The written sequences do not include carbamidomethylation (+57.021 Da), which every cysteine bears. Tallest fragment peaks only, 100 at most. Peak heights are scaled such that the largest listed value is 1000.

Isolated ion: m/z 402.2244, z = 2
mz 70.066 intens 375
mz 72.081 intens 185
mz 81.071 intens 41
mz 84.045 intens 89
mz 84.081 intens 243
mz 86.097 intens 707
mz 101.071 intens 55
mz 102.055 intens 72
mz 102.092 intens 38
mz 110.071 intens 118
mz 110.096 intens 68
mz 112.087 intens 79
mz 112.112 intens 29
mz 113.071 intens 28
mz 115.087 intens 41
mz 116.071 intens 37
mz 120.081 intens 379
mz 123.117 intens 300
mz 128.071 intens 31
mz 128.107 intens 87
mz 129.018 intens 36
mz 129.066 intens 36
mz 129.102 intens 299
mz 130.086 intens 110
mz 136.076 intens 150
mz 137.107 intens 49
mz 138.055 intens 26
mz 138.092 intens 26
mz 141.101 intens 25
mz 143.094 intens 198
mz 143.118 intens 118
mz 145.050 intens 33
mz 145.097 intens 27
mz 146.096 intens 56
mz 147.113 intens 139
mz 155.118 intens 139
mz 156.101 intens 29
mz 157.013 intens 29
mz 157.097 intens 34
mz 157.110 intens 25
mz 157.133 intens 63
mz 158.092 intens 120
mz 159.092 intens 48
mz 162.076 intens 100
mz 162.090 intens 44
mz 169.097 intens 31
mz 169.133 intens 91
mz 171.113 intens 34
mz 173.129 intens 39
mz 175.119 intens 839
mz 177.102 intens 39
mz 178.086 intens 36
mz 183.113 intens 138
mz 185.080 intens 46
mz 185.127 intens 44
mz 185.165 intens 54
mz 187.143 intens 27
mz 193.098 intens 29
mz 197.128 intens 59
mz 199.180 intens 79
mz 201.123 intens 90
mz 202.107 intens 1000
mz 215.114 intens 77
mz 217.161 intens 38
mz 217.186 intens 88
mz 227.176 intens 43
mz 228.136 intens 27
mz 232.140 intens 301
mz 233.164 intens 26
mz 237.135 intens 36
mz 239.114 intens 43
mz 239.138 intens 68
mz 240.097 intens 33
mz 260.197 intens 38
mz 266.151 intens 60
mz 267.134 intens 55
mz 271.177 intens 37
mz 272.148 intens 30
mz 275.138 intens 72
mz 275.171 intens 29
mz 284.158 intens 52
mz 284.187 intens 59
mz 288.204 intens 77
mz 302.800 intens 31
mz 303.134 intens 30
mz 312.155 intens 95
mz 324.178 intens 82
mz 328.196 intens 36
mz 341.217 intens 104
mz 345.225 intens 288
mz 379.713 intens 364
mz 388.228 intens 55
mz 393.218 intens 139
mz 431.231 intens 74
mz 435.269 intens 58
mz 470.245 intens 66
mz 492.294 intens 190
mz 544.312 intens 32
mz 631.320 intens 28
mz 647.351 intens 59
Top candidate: [+26.0157]-GIDFIGR (confidence 0.85); alternatively none of these (confidence 0.15)
Modifications: an acetaldehyde adduct on the N-terminus; Explained intensity: 33%; Backbone bonds with an ion: 6 of 6; Precursor neutral mass: 802.434 Da; Residues the ladder does not order: none
Annotation: 175.119 is y1 | 232.140 is y2 | 345.225 is y3 | 492.294 is y4 | 84.045 is b1 | 197.128 is b2 | 312.155 is b3 | 157.110 is y1-H2O | 158.092 is y1-NH3 | 215.114 is y2-NH3 | 328.196 is y3-NH3 | 169.133 is a2 | 284.158 is a3 | 393.218 is p-H2O++ | 86.097 is imm L/I | 112.087 is imm R-NH3 | 120.081 is imm F

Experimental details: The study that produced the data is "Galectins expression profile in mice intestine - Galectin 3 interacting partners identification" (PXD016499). Taxon: Mus musculus. Recorded for this sample: strain: C57BL/6; material: jejunum enterocytes. The peptides result from digestion with trypsin. Fragmentation | HCD.